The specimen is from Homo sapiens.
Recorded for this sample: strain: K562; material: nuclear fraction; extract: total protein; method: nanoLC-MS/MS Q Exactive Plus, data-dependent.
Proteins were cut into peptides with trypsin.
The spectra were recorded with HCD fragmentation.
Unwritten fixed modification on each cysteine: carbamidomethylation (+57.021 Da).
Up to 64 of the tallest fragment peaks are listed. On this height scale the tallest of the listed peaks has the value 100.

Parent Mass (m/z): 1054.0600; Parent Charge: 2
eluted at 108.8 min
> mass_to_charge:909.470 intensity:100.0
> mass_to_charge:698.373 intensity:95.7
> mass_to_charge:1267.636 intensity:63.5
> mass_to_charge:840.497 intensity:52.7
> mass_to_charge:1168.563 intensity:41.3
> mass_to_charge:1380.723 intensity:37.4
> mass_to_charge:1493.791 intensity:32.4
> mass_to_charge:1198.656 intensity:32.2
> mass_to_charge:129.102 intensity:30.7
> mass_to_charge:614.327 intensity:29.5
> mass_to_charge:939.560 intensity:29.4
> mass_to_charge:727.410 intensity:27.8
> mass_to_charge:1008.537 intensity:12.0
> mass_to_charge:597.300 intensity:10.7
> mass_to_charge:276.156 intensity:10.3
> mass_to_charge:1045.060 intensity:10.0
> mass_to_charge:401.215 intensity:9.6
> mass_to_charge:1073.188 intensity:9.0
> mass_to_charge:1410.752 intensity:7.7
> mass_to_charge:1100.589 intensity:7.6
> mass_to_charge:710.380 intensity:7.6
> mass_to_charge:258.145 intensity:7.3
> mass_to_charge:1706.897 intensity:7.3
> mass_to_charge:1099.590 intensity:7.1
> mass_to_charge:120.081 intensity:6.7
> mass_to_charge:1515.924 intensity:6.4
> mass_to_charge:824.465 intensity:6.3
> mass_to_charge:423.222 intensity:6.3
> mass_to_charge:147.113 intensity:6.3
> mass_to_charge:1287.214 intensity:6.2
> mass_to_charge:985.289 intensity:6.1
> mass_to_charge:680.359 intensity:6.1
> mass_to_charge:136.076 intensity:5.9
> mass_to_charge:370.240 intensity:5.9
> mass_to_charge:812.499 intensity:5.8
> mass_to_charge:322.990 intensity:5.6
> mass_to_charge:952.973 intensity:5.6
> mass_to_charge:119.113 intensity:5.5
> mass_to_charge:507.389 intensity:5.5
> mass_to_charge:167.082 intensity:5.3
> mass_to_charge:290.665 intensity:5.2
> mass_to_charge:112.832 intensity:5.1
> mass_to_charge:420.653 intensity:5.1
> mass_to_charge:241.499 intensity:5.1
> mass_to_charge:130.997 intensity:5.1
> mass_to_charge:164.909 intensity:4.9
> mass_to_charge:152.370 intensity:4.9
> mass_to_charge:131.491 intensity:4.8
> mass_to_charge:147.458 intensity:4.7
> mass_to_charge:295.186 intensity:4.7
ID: TGKNNVLIVCVPNPPIDEK - 0.90
Calculated monoisotopic mass: 2106.1143 Da; Mass error: -4.2 ppm; Precursor neutral mass: 2106.105 Da; Order not shown by the fragments: T1-N4, N5-V6, P12-N13, P14-D17
What each peak is: 129.102 is y1-H2O+; 147.113 is y1+; 258.145 is y2-H2O+; 276.156 is y2+; 401.215 is b4+; 423.222 is internal PPID; 597.300 is b6-NH3+; 614.327 is b6+; 680.359 is y6-H2O+; 698.373 is y6+; 710.380 is b7-NH3+; 727.410 is b7+; 812.499 is a8+; 840.497 is b8+; 909.470 is y8+; 939.560 is b9+; 1008.537 is y9+; 1045.060 is parent-H2O++; 1099.590 is b10+; 1100.589 is b10+ M+1; 1168.563 is y10+; 1198.656 is b11+; 1267.636 is y11+; 1380.723 is y12+; 1493.791 is y13+; 1706.897 is y15+